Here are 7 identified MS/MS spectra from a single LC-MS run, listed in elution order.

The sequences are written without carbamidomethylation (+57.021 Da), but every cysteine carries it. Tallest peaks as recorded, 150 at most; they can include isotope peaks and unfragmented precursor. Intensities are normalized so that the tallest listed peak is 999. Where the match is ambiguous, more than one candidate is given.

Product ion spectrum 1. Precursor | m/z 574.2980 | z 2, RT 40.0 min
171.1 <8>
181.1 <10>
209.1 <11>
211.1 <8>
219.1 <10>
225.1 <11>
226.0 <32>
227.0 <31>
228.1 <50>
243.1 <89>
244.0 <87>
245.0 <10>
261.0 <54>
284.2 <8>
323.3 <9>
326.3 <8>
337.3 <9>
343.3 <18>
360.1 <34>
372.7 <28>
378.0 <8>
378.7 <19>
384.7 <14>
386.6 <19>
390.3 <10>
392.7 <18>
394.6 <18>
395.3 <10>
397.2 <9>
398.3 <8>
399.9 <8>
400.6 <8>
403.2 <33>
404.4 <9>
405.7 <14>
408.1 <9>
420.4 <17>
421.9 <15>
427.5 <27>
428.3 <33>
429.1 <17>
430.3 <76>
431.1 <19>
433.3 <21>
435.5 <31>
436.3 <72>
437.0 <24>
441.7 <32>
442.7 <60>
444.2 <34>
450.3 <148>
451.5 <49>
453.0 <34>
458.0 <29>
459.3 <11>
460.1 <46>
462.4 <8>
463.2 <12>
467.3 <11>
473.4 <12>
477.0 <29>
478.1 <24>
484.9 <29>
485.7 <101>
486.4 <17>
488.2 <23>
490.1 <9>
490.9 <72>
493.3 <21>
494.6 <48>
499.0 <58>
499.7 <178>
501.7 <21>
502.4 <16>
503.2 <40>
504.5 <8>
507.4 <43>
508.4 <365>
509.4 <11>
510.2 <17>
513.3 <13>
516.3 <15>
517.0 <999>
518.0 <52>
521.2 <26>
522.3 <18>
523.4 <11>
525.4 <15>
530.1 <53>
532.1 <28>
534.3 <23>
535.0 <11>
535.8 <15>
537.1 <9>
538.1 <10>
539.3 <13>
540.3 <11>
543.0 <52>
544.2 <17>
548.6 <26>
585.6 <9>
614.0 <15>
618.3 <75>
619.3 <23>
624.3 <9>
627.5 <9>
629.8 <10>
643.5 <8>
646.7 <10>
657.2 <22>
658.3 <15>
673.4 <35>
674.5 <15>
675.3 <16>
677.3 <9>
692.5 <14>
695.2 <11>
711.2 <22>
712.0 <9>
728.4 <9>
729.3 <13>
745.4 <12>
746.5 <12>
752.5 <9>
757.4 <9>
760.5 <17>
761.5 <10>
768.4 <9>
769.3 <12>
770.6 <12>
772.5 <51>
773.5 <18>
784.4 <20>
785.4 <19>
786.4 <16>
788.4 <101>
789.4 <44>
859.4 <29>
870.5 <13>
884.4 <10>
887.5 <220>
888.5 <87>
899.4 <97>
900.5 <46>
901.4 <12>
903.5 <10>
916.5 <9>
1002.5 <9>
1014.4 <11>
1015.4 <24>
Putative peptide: DMRSKGLVQN
Posterior probability: 99%
Elemental formula: C46H82N16O16S | Protein match: Fatty acid synthase subunit beta (fas1, Q9UUG0) | Position in protein: 1811-1820
Fragment annotation:
y9++ 517.0
b9++ 508.4
b8 887.5
b9-NH3++ or b9-H2O++ 499.7
b7 788.4
y2-H2O 243.1
b8 iso1 888.5
b5 618.3
y2 261.0
b7 iso1 789.4
y3 360.1
b3 403.2
a8 859.4
b5 iso1 619.3

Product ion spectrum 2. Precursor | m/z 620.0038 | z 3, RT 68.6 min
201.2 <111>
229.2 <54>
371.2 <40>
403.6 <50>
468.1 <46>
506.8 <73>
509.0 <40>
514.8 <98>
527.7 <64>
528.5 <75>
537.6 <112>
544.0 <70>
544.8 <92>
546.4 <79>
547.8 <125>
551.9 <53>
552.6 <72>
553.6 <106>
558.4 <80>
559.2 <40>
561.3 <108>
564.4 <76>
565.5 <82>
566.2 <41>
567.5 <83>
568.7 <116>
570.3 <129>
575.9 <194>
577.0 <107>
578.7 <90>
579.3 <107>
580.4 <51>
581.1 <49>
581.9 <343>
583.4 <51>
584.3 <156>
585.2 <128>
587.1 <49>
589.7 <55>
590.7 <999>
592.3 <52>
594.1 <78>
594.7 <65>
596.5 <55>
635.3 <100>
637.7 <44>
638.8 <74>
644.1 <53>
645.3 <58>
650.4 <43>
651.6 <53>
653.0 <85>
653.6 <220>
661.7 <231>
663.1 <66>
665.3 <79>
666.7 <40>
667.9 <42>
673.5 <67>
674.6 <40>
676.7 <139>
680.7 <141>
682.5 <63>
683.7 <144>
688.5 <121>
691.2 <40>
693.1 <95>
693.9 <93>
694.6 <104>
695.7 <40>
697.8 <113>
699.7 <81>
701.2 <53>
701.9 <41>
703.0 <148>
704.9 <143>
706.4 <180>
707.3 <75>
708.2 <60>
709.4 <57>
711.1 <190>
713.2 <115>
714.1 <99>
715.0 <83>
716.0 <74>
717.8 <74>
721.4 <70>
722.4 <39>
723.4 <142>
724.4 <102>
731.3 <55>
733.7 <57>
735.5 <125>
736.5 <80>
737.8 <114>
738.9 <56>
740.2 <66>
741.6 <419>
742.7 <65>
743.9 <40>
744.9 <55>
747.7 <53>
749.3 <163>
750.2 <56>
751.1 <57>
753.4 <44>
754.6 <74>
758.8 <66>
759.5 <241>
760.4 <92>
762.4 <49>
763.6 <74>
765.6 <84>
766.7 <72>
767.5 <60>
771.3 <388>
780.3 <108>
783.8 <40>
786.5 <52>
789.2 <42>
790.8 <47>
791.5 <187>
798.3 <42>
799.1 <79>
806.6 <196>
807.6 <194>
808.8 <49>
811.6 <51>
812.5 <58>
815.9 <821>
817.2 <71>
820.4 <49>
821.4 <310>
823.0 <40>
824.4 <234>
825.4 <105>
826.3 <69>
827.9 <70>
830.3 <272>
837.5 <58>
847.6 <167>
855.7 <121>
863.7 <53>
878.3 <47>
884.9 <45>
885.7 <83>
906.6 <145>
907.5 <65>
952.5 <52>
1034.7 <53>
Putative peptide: DILNRFFKTGRYEKA
Posterior probability: 99%
Elemental formula: C85H132N24O23 | Protein match: Threonine synthase (thrc, Q42598) | Position in protein: 299-313
Fragment annotation:
b14+++ 590.7
y13++ 815.9
y14+++ 581.9
b13++ 821.4
b6 759.5
y7 824.4
y6-NH3 706.4
b7 906.6
y6 723.4
b9++ 568.7
a2 or y2-NH3 201.2
y7 iso1 825.4
b6 iso1 760.4
y6-NH3 iso1 707.3
b7 iso1 907.5
b2 229.2
b8 1034.7
y8 952.5

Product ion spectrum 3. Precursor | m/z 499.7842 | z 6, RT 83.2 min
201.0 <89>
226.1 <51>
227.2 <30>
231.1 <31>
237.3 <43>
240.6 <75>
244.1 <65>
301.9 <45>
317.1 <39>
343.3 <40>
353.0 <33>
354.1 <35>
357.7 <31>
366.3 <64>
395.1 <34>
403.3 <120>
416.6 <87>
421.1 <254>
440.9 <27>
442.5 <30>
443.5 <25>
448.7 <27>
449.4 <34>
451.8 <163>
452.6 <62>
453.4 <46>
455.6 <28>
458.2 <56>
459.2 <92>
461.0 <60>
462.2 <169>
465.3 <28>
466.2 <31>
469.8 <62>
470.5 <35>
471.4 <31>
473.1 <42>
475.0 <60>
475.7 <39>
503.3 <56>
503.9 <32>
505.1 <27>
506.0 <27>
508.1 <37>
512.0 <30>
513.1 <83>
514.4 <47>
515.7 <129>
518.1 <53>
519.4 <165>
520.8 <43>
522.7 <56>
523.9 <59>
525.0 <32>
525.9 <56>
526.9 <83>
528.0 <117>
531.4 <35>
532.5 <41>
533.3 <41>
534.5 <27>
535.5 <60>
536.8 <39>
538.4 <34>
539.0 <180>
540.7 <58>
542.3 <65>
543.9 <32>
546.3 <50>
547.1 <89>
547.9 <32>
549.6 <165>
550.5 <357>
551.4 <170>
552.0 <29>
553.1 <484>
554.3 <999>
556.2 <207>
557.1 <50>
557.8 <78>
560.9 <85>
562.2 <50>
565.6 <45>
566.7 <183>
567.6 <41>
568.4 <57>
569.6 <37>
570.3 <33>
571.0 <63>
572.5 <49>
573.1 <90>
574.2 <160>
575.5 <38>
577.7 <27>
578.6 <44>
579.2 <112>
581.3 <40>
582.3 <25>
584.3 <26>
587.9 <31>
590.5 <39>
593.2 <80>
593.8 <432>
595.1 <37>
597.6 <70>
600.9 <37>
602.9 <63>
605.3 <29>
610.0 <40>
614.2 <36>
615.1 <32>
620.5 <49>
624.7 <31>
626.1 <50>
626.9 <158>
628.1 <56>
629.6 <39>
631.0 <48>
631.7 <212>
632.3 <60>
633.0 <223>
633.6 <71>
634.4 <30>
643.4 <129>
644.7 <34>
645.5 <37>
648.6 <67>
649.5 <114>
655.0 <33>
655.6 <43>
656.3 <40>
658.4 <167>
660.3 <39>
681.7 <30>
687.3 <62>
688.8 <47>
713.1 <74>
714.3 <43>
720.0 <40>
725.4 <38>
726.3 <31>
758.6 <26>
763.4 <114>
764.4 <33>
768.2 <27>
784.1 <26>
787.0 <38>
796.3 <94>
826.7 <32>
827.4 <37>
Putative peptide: DIHSPRVPPVSEFKERIDAIVKHVPK
Posterior probability: 99%
Elemental formula: C136H221N39O37 | Protein match: Probable 5-methyltetrahydropteroyltriglutamate--homocysteine methyltransferase (met26, Q9UT19) | Position in protein: 701-726
Fragment annotation:
y16+++ 633.0
y4-H2O 462.2
b8++ 451.8
b7++ 403.3
b20+++ or y20+++ 763.4
b21+++ 796.3
a2 201.0
y3 343.3

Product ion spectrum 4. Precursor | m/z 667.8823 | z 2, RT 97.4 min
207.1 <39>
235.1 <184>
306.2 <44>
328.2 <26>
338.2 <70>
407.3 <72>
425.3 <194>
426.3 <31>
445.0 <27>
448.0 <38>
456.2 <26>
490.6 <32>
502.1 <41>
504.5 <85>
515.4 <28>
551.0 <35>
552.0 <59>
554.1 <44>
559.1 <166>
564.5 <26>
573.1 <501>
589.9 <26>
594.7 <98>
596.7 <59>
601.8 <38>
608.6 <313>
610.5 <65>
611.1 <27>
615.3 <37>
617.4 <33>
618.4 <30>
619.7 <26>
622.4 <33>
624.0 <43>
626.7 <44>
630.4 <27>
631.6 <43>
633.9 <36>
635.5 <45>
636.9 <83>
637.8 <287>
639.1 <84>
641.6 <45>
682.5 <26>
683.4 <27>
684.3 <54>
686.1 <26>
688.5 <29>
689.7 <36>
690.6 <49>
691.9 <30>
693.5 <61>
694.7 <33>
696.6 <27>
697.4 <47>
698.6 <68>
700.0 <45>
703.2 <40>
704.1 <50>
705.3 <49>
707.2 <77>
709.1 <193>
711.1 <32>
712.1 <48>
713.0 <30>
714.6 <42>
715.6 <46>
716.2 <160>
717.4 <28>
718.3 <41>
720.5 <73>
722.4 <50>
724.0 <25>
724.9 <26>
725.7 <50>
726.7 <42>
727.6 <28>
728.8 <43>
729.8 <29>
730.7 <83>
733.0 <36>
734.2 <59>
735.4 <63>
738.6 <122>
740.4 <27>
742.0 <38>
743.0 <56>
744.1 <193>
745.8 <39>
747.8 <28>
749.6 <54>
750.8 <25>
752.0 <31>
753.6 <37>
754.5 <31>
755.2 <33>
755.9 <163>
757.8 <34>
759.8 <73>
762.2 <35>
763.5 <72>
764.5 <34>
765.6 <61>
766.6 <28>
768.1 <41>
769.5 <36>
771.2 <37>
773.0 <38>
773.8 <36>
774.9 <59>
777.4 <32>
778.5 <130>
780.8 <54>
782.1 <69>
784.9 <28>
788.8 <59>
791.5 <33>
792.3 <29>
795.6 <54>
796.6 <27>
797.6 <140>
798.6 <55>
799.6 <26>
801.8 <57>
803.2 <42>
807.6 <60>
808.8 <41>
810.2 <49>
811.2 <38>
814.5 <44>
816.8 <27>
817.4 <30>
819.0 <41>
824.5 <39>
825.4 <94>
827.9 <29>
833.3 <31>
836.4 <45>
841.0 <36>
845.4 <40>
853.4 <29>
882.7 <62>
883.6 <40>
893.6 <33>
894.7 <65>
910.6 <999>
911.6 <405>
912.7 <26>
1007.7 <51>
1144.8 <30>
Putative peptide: DIWLRIIPHAT
Posterior probability: 99%
Elemental formula: C63H99N17O15 | Protein match: L-2-aminoadipate reductase (lys1, P40976) | Position in protein: 891-901
Fragment annotation:
b7 910.6
b9++ 573.1
b7 iso1 911.6
b10++ 608.6
y4 425.3
b6 797.6
b8++ 504.5
y7 807.6
b6 iso1 798.6
b8 1007.7
y4 iso1 426.3
b9 1144.8
y3 328.2

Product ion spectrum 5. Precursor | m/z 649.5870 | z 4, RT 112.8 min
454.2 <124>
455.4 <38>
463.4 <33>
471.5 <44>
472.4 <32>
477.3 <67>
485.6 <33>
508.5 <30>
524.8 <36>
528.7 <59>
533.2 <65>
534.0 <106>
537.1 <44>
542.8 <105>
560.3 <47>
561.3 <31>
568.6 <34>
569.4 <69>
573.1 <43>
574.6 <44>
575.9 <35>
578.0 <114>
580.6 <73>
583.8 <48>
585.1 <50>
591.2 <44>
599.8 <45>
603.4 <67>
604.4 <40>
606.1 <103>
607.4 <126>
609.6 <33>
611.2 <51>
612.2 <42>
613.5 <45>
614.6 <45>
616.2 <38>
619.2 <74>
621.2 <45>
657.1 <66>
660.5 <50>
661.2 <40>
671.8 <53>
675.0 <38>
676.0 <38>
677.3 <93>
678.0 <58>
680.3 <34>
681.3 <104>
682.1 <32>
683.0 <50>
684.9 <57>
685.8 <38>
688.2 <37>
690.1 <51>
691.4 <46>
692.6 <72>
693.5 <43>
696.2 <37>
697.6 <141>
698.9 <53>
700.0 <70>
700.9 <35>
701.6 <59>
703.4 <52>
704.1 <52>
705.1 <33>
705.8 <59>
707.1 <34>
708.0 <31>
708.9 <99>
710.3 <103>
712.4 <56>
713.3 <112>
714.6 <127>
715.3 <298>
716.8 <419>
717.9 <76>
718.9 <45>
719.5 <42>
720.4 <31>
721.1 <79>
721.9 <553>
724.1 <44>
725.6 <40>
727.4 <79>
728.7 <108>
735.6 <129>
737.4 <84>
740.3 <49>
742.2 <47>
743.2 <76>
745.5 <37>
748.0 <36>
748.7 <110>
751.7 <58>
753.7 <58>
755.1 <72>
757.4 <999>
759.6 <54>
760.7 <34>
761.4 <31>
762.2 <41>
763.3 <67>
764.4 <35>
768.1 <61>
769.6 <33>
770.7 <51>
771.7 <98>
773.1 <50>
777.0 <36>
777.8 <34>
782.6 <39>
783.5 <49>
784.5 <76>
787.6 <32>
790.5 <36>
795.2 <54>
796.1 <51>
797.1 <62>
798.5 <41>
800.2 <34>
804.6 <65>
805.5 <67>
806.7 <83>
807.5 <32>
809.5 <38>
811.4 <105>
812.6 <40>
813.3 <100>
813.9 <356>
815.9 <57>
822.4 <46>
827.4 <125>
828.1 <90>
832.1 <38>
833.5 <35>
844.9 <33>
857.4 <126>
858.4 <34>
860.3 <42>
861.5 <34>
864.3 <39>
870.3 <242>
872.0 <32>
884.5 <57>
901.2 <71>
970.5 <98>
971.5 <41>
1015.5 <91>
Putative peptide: DKESNSPVLIAETRLFNNLFKC
Posterior probability: 99%
Elemental formula: C114H183N31O36S | Protein match: Probable glutamine--tRNA ligase (qrs1, Q9Y7Y8) | Position in protein: 692-713
Fragment annotation:
y13++ 813.9
y14++ 870.3
b8 857.4
b15++ 827.4
y3 454.2
b11++ 578.0
y5 681.3
b9 970.5
b18+++ 677.3
b21+++ 806.7
b9 iso1 971.5
y3 iso1 455.4
b8 iso1 858.4

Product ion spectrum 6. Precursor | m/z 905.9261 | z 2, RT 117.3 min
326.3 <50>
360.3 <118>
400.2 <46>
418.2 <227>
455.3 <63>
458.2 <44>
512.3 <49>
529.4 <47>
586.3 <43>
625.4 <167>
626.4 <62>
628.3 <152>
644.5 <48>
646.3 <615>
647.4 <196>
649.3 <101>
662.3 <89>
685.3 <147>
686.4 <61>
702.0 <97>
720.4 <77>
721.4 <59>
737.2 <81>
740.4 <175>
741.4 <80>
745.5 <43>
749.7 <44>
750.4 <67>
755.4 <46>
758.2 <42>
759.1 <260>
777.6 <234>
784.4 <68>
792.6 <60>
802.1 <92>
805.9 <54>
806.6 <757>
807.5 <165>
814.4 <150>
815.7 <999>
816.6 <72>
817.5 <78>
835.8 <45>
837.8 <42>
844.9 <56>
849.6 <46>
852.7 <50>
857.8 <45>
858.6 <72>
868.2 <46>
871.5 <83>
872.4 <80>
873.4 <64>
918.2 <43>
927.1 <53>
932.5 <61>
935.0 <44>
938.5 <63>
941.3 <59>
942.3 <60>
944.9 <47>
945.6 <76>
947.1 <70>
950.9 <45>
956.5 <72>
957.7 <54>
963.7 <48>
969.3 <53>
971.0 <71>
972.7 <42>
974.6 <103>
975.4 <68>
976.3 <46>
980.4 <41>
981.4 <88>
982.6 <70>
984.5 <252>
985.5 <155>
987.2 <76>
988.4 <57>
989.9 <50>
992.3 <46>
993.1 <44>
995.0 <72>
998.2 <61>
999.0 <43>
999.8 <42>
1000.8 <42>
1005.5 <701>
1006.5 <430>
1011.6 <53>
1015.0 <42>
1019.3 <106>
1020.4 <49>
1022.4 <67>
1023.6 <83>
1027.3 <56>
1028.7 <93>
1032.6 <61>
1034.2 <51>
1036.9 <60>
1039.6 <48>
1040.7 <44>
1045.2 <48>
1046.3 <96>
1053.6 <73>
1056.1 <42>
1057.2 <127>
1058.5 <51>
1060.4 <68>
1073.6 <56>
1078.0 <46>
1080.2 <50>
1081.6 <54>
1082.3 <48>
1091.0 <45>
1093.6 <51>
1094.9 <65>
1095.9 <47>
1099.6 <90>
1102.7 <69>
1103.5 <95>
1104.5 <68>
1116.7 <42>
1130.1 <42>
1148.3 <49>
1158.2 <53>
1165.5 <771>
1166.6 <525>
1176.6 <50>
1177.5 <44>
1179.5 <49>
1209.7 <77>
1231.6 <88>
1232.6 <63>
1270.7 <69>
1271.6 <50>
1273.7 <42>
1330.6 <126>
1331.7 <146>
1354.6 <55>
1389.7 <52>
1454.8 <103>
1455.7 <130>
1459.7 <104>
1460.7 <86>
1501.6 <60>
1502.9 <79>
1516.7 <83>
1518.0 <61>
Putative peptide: DLKTGMPFDPEVEGIY
Posterior probability: 90%
Elemental formula: C82H123N17O27S | Protein match: T-complex protein 1 subunit zeta (cct6, O94515) | Position in protein: 480-495
Fragment annotation:
b15++ 815.7
y10 1165.5
y7 or b15-H2O++ 806.6
b9 1005.5
b6 646.3
y10 iso1 1166.6
b9 iso1 1006.5
b14++ 759.1
b6 iso1 647.4
b6-H2O 628.3
b12 1330.6
b13 1459.7
y13 1454.8
b11 1231.6
b13 iso1 1460.7
b14 1516.7
b11 iso1 1232.6
b4 458.2

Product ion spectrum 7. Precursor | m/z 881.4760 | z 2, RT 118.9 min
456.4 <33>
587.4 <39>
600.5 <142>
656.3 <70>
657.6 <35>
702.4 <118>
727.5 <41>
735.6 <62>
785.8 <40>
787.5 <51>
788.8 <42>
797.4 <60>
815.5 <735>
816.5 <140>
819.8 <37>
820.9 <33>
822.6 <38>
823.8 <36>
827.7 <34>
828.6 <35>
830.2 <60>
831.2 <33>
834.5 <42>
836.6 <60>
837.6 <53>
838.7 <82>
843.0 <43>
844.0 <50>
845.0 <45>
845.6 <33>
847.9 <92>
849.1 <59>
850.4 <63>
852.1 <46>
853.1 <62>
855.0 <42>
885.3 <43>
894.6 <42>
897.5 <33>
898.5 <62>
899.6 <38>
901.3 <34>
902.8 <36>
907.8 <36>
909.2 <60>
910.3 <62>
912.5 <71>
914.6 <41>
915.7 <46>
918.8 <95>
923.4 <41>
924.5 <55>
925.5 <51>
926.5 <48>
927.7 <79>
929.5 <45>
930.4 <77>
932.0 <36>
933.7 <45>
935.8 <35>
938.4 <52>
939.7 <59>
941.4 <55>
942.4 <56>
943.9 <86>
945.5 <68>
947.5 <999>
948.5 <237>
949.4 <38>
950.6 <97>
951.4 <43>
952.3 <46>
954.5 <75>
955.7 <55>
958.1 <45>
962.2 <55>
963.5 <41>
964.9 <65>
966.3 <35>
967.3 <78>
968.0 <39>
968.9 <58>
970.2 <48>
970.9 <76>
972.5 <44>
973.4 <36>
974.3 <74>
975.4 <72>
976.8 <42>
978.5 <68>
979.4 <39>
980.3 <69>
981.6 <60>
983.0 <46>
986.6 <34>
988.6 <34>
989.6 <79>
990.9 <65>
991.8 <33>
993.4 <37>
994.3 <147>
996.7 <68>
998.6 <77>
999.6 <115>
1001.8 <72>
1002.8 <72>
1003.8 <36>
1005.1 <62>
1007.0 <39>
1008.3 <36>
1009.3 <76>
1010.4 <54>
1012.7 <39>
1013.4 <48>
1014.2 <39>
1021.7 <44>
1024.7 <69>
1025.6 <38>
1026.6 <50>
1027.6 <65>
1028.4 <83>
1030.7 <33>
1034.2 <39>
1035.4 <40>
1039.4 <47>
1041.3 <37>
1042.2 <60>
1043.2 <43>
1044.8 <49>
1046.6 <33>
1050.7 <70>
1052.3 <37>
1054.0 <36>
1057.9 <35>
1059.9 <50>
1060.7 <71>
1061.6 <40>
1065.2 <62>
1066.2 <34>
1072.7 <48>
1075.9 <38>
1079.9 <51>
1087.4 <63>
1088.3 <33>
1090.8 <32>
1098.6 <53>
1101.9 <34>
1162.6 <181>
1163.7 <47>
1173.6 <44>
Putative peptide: DLMTKILPSYPTGVNI
Posterior probability: 90%
Elemental formula: C80H132N18O24S | Protein match: 2-oxoglutarate dehydrogenase, mitochondrial (kgd1, O74378) | Position in protein: 589-604
Fragment annotation:
y9 947.5
b7 815.5
y9 iso1 948.5
b10 1162.6
y6 600.5
b7 iso1 816.5
b6 702.4
b9 999.6
y8 850.4
b7-H2O 797.4
b9-H2O 981.6
a7 787.5
b10 iso1 1163.7
y11 1173.6
b8-H2O 894.6

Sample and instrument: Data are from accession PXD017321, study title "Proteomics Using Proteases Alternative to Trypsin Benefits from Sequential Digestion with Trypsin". Taxonomy: Schizosaccharomyces pombe OY26. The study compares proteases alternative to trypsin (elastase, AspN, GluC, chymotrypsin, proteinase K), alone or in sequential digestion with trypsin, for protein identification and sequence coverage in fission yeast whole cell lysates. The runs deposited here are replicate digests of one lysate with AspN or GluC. The sample: strain: oy26; material: whole cell lysate; extract: in-gel digest with AspN. Protease: Asp-N. Instrument: LTQ Orbitrap Elite (fragmentation by CID). The fragment scans are low resolution (about ±0.5 m/z).